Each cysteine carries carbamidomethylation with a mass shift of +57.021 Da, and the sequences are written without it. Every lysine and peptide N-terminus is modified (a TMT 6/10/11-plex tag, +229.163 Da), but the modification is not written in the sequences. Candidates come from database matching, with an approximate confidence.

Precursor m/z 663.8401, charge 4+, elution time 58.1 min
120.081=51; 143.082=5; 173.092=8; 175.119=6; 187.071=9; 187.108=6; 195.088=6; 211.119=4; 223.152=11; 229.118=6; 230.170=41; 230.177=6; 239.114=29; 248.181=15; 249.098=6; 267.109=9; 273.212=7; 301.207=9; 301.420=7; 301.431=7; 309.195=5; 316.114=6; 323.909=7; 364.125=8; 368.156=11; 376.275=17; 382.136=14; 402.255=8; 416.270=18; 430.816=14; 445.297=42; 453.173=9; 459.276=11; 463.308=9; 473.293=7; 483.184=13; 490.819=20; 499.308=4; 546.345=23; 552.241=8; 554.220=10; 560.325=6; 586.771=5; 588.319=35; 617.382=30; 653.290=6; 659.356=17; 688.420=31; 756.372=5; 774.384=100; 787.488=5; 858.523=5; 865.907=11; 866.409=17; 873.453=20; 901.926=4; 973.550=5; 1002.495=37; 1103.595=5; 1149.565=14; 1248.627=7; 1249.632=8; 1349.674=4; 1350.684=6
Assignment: ATGEADVEFVTHEDAVAAM(ox)SK (99%)
Modifications: oxidation on M19
Matched intensity: 80%
Source protein: Heterogeneous nuclear ribonucleoprotein H3 (Hnrnph3, D3Z3N4)
Protein positions: 233-253
Protein's organism: Mus musculus
Neutral mass: 2651.331 Da
What each peak is:
774.384,b6
120.081,Imm-F
445.297,y2-H2O
230.170,tag ion
1002.495,b8
588.319,b4
688.420,y5-CH4SO
617.382,y4-CH4SO
239.114,int. TH
546.345,y3-CH4SO
873.453,b7
659.356,b5
866.409,b14++ M+1
376.275,y1
1149.565,b9
382.136,int. HED
483.184,int. THED
865.907,b14++
459.276,b3
223.152,y2-H2O++
368.156,int. THE
453.173,int. HEDA
301.207,b1
267.109,int. HE
187.071,int. GE
463.308,y2
364.125,int. HED-H2O
402.255,b2
1249.632,b10 M+1
1248.627,b10
273.212,a1
316.114,int. EAD
229.118,int. VE
560.325,a4
1350.684,b11 M+1
249.098,int. HE-H2O
787.488,y6-CH4SO
858.523,y7-CH4SO
973.550,y8-CH4SO
143.082,int. AA
756.372,b6-H2O
211.119,int. TH-CO
1349.674,b11

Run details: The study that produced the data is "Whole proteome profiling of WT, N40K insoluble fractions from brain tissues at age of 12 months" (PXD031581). Origin (species): Mus musculus. Sample details: run type: fraction series; material: hippocampus; time: 12 months of age; extract: RIPA-insoluble fraction (8 M urea, 2% SDS); tmt mix: wild type and N40K transgenic; fraction: 25. Proteins were cut into peptides with trypsin. Note that the data were acquired on Q Exactive HF with HCD fragmentation.